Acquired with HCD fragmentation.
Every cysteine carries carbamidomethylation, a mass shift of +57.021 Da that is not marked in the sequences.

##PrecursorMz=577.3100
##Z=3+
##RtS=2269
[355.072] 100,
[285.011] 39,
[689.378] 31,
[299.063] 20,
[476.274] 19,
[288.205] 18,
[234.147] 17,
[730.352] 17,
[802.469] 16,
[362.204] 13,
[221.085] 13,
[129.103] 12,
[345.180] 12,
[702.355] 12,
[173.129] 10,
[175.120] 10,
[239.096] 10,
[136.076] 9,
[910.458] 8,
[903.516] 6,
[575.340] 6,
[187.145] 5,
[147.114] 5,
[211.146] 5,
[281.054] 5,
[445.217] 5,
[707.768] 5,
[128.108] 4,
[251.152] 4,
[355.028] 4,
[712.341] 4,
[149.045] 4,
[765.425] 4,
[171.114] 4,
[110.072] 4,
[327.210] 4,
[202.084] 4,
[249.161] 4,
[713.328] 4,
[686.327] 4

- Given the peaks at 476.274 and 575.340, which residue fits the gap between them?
  Gap 99.066: valine (V), residue mass 99.068.

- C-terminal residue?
  Lysine, written K.

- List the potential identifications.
  NSSRPSTPTINVLESK, 99%

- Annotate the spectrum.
  y1 147.114; y2 234.147; y4 476.274; y5 575.340; y6 689.378; y7 802.469; y8 903.516; b2 202.084; b4 445.217; b7 730.352; y1-H2O 129.103; y3-H2O 345.180; b7-H2O 712.341; b7-NH3 713.328; a7 702.355

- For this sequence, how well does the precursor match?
  Theoretical m/z 577.3075; mass error +4.4 ppm.

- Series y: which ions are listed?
  y1, y2, y4, y5, y6, y7 and y8.

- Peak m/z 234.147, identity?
  The identity of the m/z 234.147 peak is y2: the last 2 residues (SK), charge 1+.

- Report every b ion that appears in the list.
  b2, b4 and b7.